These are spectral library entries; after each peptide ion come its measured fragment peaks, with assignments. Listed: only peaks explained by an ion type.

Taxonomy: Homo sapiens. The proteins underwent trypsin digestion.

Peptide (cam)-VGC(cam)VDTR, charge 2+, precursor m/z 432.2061
158.094 3 y1-NH3
175.120 18 y1
186.125 9 a2
189.089 2 internal DT-CO
214.120 11 b2
217.082 1 internal DT
218.062 2 internal GC(cam)
259.142 3 y2-NH3
276.168 54 y2
391.195 10 y3
490.266 15 y4
633.267 1 y5-NH3
650.297 36 y5
690.295 2 y6-NH3
707.318 100 y6
How sure: 85%

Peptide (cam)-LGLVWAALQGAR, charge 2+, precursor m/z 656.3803
143.119 30 a1
159.092 2 immonium W
175.120 1 y1
200.141 5 a2
228.136 58 b2
286.154 1 y3-NH3
303.179 4 y3
313.224 3 a3
341.220 43 b3
412.292 4 a4
428.231 1 y8-NH3++
431.236 4 y4
440.289 13 b4
544.323 7 y5
598.339 1 y6-NH3
615.359 19 y6
626.375 2 b5
686.397 44 y7
697.405 5 b6
768.444 1 b7
872.479 100 y8
971.549 51 y9
1084.630 17 y10
1141.653 25 y11
How sure: 90%